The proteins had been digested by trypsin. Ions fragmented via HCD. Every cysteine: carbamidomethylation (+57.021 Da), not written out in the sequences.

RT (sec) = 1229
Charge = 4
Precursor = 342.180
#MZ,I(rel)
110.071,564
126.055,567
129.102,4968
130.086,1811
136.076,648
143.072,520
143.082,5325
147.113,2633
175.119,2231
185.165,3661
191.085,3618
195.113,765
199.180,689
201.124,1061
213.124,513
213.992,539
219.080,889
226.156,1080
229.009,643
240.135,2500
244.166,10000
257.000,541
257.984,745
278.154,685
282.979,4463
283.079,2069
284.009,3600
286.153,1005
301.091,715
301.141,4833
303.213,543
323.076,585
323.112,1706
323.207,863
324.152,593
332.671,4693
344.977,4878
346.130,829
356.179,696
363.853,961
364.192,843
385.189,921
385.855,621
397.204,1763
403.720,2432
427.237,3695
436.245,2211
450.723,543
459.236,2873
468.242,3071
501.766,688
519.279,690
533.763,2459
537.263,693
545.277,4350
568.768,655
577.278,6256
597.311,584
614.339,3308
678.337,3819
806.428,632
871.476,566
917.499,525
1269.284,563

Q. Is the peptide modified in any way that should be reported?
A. Reportable modification: yes; oxidation on M10.

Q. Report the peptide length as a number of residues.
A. Number of residues: 12.

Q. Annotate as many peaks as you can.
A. 175.119 (y1 +R); 303.213 (y2 +K); 678.337 (y6); 806.428 (y7 +K); 403.720 (y7^2); 468.242 (y8^2 +E); 533.763 (y9^2 +M); 356.179 (y9^3); 577.278 (y10^2 +S); 385.189 (y10^3); 614.339 (y6-CH4SO); 871.476 (y8-CH4SO); 436.245 (y8-CH4SO^2); 459.236 (y8-H2O^2); 501.766 (y9-CH4SO^2); 545.277 (y10-CH4SO^2); 568.768 (y10-NH3^2); 364.192 (b7-H2O^2); 185.165 (a2)

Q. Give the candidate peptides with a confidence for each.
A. VISMEKGGNM[Oxidation]KR
Posterior probability: 99%

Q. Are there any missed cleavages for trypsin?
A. 2, after K6 and K11.

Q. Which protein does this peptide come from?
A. Creatine kinase S-type, mitochondrial (CKMT2, P17540), residues 271 to 282 (shared; other genes: 1).

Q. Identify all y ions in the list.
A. y1, y2, y6, y7, y8, y9 and y10.

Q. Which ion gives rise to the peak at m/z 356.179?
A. The peak at m/z 356.179 is y9^3: the last 9 residues (MEKGGNMKR), charge 3+.